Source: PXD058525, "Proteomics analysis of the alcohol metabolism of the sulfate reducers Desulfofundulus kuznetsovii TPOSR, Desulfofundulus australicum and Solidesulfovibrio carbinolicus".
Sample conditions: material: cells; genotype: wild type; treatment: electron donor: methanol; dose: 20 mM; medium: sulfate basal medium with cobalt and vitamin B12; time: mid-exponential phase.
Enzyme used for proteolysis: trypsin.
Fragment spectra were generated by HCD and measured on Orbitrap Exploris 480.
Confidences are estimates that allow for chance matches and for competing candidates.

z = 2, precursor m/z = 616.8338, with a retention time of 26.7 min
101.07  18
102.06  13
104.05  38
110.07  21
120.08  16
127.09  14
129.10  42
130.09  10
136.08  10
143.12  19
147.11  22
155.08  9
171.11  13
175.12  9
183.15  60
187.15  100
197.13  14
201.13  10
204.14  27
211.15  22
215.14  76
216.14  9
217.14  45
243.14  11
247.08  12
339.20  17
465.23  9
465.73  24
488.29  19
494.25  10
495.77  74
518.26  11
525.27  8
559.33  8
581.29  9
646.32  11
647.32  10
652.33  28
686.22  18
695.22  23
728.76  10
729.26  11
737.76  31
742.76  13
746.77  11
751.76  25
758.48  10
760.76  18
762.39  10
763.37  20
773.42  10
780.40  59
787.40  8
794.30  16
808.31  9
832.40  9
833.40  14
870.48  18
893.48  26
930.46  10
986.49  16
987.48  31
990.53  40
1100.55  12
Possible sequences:
* ELPIQADYVGK (confidence 99%)
Mods: none
Chemical formula: C56H89N13O18
Calculated monoisotopic mass: 1231.6449 Da
Precursor mass error: +6.6 ppm
Intensity explained: 39%
Cleavages seen: 8 of 10
Ions assigned: {"a2": 215.14, "y9^2+": 495.77, "y7": 780.40, "y1-18": 129.10, "y9": 990.53, "y6": 652.33, "y2": 204.14, "y8": 893.48, "y1": 147.11, "y7-17": 763.37, "Imm-Q": 101.07, "int(PIQ)": 339.20, "a1": 102.06, "b2": 243.14, "Imm-Y": 136.08, "y1-17": 130.09, "b8": 930.46, "y7-18": 762.39, "y5": 581.29, "int(PIQAD)": 525.27}